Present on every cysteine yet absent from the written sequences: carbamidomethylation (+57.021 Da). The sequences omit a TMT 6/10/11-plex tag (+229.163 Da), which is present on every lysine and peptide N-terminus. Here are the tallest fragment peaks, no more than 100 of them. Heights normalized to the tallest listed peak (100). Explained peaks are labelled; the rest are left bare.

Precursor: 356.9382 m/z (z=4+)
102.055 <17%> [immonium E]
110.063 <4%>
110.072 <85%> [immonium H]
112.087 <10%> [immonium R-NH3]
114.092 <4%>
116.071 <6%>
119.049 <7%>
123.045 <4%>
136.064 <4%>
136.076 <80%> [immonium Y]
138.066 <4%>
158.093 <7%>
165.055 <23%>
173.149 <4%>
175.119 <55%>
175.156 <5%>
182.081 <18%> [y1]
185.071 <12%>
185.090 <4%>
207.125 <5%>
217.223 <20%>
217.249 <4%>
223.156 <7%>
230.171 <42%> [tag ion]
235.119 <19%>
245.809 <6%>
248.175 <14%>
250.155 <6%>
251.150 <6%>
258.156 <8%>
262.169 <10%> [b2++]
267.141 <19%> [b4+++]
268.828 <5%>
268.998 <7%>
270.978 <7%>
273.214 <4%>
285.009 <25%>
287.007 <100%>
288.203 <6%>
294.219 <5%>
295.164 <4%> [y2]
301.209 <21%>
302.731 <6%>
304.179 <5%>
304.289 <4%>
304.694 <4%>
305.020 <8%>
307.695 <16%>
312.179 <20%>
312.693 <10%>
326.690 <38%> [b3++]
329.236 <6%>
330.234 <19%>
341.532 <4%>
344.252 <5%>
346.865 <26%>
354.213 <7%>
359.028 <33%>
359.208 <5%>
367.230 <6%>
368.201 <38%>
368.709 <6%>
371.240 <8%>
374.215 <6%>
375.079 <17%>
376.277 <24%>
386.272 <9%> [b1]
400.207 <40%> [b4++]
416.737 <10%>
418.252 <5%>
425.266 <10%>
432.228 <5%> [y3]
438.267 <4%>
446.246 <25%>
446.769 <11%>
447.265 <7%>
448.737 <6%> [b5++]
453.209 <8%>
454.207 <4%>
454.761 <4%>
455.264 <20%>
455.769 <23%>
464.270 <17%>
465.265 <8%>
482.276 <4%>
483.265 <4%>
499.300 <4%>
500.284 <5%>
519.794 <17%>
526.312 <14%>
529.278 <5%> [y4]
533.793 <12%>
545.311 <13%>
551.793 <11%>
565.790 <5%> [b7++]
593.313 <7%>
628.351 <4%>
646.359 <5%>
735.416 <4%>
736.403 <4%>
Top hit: RHEM[Oxidation]PPHIY
Confidence in the match: 85%
Other contenders: anything else (15%)
Calculated mass: 1423.7233 Da; Cleavages seen: 8 of 8; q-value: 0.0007; Neutral mass: 1423.724 Da; Termini: one end was not made by the enzyme; Order not fixed by the main ion series: none

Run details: The sample was taken from Rattus norvegicus. The sample: material: adenohypophysis; multiplexed conditions: negative control and GnRH (gonadorelin) treated. Digestion was done with trypsin. The measurements used Q Exactive HF as the mass spectrometer and HCD for fragmentation.